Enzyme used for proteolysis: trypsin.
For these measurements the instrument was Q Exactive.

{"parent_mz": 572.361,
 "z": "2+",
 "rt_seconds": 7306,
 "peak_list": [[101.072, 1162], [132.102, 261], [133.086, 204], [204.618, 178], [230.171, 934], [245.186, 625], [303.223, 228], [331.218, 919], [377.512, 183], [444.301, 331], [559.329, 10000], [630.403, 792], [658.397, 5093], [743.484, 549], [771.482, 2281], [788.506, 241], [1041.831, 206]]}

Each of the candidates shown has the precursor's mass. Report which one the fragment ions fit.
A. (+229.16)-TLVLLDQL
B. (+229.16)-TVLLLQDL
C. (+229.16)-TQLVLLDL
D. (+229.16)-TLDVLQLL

(D)
The b and y ions that match come to 3 for A, 2 for B, 2 for C and 7 for D.

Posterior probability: 0.99
Peak labels:
- 559.329: b3
- 658.397: b4
- 771.482: b5
- 101.072: imm(Q)
- 230.171: whole tag
- 331.218: b1
- 630.403: a4
- 245.186: y2
- 743.484: a5
- 444.301: b2
- 132.102: y1
- 303.223: a1